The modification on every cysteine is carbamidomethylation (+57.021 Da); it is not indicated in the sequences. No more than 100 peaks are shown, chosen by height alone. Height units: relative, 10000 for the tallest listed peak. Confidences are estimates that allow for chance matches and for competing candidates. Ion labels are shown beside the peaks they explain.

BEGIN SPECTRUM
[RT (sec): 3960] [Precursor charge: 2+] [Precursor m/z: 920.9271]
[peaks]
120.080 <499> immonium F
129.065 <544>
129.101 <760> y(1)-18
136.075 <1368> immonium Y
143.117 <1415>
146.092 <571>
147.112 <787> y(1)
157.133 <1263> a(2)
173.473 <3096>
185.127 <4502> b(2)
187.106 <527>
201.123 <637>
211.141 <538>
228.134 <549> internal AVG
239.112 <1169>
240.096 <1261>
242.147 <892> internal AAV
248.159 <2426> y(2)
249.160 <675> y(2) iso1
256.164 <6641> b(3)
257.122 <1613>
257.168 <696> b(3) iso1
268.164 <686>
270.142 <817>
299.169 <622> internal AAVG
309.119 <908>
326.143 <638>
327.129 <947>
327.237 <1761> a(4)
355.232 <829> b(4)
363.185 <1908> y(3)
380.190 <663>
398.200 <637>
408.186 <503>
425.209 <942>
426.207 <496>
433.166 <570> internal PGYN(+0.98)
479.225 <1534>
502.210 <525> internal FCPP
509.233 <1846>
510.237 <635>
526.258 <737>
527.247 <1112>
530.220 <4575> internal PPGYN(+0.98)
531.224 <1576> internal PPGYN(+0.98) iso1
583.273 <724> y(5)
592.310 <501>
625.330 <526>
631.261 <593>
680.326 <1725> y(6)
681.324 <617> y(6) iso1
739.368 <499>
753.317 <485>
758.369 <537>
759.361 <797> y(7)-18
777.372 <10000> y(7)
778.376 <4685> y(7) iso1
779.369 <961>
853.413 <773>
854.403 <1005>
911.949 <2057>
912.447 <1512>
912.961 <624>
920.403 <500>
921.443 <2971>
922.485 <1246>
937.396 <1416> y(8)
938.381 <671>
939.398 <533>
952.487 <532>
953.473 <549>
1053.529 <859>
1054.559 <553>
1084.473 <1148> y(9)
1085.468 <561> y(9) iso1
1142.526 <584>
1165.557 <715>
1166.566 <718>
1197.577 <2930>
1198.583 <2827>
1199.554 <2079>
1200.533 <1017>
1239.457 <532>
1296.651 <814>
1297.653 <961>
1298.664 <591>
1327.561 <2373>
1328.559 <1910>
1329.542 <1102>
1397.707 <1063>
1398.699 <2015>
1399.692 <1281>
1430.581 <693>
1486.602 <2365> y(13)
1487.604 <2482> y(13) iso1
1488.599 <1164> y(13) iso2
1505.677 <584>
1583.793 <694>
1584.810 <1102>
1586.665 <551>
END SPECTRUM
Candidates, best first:
1. IAAVGTEDFCPPGYN(+0.98)TK, probability 0.99
Calculated monoisotopic mass: 1839.8349 Da
Precursor mass error: +2.6 ppm
Cleavages seen: 11 of 16
Neutral mass: 1839.840 Da
Residues the ladder does not order: I1-A2, G5-D8, G13-Y14

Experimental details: Sample from Labeo rohita. The peptides come from proteins digested with trypsin. Measured on Orbitrap Fusion (HCD).